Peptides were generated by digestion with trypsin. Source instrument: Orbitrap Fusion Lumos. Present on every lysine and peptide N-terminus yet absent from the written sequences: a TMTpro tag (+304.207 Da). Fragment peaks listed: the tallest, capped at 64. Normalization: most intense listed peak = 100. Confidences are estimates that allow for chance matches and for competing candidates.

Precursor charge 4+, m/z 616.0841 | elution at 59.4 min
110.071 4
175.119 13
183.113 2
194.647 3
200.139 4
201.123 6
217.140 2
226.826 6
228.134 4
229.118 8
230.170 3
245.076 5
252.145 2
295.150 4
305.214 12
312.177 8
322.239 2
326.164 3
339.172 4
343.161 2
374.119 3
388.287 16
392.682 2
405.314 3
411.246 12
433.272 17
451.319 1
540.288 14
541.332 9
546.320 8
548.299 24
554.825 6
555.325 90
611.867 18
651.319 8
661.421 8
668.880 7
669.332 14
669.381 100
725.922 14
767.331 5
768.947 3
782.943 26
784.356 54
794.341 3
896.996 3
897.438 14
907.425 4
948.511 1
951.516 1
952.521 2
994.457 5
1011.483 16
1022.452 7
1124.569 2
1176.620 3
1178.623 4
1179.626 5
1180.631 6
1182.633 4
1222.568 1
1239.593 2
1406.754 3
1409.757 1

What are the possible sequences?
QDEKLDINIDEEVHR
Match confidence: very strong, 99%

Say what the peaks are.
immonium H 110.071, y1+ 175.119, internal IN-CO 200.139, internal LD-CO 201.123, internal IN 228.134, internal LD 229.118, internal DE 245.076, y2-NH3+ 295.150, tag ion 305.214, y2+ 312.177, y5-H2O++ 326.164, internal DIN 343.161, internal DEE 374.119, y6++ 392.682, y3+ 411.246, b1+ 433.272, y4+ 540.288, b4-H2O++ 546.320, b2+ 548.299, b4++ 555.325, b5++ 611.867, y5-H2O+ 651.319, internal KLD 661.421, y5+ 669.332, b6++ 669.381, b7++ 725.922, y6-NH3+ 767.331, b8++ 782.943, y6+ 784.356, b10++ 896.996, y7+ 897.438, y13-H2O++ 948.511, b11-H2O++ 952.521, y8-NH3+ 994.457, y8+ 1011.483, y9+ 1124.569, y10-NH3+ 1222.568, y10+ 1239.593

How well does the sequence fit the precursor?
The theoretical value, m/z 616.0849, yields a relative error of -1.3 ppm.